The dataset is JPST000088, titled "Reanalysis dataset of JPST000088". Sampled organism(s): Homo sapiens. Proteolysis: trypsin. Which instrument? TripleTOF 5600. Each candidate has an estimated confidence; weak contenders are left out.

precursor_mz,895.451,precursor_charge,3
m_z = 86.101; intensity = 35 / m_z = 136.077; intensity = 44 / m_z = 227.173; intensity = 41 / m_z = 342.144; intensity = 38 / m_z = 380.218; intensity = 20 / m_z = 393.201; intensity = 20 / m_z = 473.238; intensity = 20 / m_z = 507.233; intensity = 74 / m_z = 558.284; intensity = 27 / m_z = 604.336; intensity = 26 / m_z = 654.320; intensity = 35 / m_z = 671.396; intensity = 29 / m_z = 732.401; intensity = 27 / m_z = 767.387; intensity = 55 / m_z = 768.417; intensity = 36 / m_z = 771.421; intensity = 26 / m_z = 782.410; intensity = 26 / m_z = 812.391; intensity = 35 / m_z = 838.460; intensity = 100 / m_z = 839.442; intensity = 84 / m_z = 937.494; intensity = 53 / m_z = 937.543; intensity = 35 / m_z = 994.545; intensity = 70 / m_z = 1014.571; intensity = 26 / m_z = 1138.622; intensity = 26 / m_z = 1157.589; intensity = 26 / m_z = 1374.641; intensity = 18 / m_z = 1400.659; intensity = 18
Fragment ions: 507.233 [y4]; 767.387 [y6]; 937.494 [y8]; 1157.589 [y10]; 1400.659 [y12]; 227.173 [b2]; 604.336 [b5]; 136.077 [imm(Y)]
Peptide matches:
1. ILTEFLQFYEDQYGVALFNSMR: fairly confident, 90%
PTMs: none
Chemical formula: C125H182N28O36S
Theoretical neutral mass: 2683.2992 Da
Bonds covered: 7 of 21
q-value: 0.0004
Species: Homo sapiens
Neutral mass: 2683.331 Da